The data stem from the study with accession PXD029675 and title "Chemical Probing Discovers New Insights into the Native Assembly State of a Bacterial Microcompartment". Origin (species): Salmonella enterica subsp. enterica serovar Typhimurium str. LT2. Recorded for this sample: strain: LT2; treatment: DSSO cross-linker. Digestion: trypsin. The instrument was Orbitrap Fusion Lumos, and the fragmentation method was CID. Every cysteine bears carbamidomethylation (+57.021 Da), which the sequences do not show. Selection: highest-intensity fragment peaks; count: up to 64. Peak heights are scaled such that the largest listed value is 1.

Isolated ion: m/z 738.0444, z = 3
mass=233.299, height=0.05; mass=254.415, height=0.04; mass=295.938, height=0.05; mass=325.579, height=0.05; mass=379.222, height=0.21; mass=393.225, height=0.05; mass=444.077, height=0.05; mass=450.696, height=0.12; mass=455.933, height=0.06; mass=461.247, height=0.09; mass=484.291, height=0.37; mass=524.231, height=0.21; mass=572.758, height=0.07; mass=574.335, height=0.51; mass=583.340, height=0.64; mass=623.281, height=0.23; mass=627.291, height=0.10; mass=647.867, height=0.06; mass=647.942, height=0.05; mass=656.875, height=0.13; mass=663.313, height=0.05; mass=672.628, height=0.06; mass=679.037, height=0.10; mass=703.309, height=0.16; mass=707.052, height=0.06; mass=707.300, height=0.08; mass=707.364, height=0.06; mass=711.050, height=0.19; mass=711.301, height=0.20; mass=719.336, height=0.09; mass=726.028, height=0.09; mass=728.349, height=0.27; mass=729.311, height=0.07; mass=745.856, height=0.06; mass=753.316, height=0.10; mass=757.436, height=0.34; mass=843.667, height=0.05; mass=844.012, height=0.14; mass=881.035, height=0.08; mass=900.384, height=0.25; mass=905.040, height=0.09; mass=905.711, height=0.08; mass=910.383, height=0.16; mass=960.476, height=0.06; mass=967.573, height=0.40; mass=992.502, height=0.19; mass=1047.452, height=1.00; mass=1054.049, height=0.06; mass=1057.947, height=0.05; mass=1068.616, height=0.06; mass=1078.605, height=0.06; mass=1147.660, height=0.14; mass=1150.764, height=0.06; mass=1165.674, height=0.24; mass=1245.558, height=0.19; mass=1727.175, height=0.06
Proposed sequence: HEDGSVQFFPTPLPPAVFAR
Probability: 90%
Not ruled out: n/a
Formula: C104H150N26O28
Mass error: +0.0 ppm
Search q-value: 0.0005
Measured neutral mass: 2211.111 Da
Assignments: y3+ (393.225) | y7+ (757.436) | y7++ (379.222) | y9+ (967.573) | y9++ (484.291) | y10+ (1068.616) | y11+ (1165.674) | y11++ (583.340) | y12++ (656.875) | b7+ (753.316) | b8+ (900.384) | b8++ (450.696) | b9+ (1047.452) | b9++ (524.231) | b10++ (572.758) | b11+ (1245.558) | b11++ (623.281) | b13++ (728.349) | y11-H2O+ (1147.660) | y11-H2O++ (574.335) | y12-H2O++ (647.867)